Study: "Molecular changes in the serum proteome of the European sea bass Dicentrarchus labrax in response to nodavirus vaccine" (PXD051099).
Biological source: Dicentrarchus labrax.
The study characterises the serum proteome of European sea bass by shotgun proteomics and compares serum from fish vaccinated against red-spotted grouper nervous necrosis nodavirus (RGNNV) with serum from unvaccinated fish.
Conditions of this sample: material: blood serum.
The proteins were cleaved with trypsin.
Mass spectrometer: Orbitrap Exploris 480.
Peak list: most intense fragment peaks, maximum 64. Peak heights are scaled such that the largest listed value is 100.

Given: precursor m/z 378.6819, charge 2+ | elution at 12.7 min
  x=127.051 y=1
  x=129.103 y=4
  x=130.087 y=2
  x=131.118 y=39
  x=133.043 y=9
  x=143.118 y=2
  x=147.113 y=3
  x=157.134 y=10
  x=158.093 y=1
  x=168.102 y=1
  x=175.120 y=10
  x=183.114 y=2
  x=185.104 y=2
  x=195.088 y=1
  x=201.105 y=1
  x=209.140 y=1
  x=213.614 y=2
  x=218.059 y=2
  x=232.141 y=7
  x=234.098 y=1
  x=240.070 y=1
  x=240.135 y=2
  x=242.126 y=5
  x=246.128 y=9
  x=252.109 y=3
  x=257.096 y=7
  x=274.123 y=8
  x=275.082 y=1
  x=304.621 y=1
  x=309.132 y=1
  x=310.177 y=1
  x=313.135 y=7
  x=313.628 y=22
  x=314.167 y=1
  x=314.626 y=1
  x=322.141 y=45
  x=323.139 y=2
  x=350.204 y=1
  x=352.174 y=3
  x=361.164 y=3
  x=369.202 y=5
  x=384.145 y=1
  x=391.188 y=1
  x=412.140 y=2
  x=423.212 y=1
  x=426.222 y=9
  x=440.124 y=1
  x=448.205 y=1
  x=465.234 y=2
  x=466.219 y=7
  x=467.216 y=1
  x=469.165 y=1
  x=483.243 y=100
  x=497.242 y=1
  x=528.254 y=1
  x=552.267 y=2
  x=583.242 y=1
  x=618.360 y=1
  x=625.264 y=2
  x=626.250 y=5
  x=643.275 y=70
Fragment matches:
- y(1), 175.120
- y(2), 232.141
- y(3), 369.202
- y(4), 426.222
- y(4)²⁺, 213.614
- y(5), 483.243
- y(5)²⁺, 242.126
- y(6), 643.275
- y(6)²⁺, 322.141
- b(2), 274.123
- y(1)-NH3, 158.093
- y(3)-NH3, 352.174
- y(5)-NH3, 466.219
- y(6)-NH3, 626.250
- y(6)-NH3²⁺, 313.628
- b(3)-H2O, 313.135
- a(2), 246.128
- internal GH, 195.088
- internal C[Carbamidomethyl]G, 218.059
- internal GGH, 252.109
- internal C[Carbamidomethyl]GG, 275.082
- internal GGHG, 309.132
- internal C[Carbamidomethyl]GGH, 412.140
- Imm-C(cam), 133.043
Best match: LC[Carbamidomethyl]GGHGR [0.50] / IC[Carbamidomethyl]GGHGR [0.50]
Observed mass: 755.349 Da